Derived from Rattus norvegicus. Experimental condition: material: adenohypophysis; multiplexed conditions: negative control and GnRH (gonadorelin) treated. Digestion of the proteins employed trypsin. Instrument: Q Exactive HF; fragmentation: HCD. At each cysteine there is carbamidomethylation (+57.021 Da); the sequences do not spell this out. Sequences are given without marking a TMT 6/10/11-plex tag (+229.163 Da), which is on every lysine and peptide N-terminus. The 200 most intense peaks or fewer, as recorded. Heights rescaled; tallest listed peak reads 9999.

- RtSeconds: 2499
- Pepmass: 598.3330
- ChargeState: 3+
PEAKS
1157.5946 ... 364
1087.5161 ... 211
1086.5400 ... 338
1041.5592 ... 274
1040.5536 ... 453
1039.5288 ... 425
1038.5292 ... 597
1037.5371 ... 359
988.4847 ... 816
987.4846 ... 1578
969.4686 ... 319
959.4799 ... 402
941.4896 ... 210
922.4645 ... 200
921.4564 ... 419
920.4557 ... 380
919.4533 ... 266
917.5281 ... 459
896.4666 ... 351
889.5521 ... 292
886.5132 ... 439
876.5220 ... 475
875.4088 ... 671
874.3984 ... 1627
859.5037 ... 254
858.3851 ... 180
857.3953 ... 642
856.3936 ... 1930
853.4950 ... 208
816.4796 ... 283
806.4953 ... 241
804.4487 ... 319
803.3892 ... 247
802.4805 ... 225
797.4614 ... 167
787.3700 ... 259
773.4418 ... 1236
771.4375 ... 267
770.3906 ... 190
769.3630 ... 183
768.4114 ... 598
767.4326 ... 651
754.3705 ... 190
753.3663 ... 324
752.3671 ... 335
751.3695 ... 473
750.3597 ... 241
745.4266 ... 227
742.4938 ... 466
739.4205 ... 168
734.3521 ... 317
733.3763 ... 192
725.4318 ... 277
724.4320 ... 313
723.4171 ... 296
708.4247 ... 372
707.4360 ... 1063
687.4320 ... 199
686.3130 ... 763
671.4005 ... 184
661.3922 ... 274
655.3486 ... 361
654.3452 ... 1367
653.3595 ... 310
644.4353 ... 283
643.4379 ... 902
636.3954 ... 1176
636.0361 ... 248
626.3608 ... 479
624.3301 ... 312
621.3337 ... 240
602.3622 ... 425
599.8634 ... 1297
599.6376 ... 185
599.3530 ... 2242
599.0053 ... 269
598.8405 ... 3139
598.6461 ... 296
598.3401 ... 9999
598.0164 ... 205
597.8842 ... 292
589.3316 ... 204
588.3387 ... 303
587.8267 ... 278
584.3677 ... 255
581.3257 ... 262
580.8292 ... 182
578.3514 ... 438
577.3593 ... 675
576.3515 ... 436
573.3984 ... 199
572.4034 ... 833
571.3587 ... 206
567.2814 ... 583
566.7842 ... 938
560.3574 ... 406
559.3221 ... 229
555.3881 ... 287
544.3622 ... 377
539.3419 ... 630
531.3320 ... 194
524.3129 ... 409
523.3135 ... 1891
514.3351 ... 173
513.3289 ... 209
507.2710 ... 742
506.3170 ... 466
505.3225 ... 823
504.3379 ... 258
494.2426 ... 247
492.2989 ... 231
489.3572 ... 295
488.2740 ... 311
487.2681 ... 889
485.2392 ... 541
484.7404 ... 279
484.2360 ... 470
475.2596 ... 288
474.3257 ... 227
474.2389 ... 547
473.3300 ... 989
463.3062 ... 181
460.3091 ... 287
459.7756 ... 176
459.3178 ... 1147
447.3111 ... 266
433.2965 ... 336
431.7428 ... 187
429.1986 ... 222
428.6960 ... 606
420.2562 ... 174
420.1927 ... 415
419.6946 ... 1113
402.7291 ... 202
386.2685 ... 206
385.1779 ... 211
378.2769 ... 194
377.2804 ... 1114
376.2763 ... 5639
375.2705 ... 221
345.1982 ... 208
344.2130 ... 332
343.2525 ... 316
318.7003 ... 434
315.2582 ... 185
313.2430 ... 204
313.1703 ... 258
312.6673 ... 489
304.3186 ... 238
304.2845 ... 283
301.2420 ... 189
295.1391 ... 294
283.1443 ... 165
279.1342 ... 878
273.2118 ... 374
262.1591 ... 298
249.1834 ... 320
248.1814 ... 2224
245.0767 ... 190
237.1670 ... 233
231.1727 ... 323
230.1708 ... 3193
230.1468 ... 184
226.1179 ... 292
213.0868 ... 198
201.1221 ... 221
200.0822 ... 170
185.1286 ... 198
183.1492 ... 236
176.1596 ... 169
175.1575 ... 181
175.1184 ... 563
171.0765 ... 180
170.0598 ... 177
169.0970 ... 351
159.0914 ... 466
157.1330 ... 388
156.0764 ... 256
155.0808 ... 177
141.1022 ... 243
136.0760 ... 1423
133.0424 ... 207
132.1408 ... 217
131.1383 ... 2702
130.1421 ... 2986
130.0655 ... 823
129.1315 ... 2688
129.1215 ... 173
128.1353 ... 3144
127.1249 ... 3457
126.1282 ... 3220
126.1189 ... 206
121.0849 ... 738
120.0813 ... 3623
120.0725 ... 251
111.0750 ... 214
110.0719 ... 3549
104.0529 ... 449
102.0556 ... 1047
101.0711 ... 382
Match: DEPDTSLVALM[Oxidation]K, 99%
PTMs: oxidation on M11 | Theoretical neutral mass: 1791.9694 Da | Precursor mass error: +4.3 ppm | Backbone bonds with an ion: 10 of 11 | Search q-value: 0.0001
Annotated peaks: [(102.0556, "imm(E)"), (104.0529, "imm(M)"), (126.1189, "reporter ion"), (126.1282, "reporter ion"), (127.1249, "reporter ion"), (128.1353, "reporter ion"), (129.1315, "reporter ion"), (130.1421, "reporter ion"), (131.1383, "reporter ion"), (132.1408, "reporter ion isotope"), (230.1708, "cleaved tag"), (231.1727, "cleaved tag isotope"), (262.1591, "y2 2+"), (318.7003, "y3 2+"), (345.1982, "b1"), (376.2763, "y1"), (377.2804, "y1 isotope"), (474.2389, "b2"), (523.3135, "y2"), (524.3129, "y2 isotope"), (636.3954, "y3"), (643.4379, "y4-CH4SO"), (644.4353, "y4-CH4SO isotope"), (686.3130, "b4"), (707.4360, "y4"), (769.3630, "b5-H2O"), (787.3700, "b5"), (806.4953, "y5"), (856.3936, "b6-H2O"), (857.3953, "b6-H2O isotope"), (874.3984, "b6"), (875.4088, "b6 isotope"), (969.4686, "b7-H2O"), (987.4846, "b7"), (988.4847, "b7 isotope"), (1086.5400, "b8"), (1157.5946, "b9")]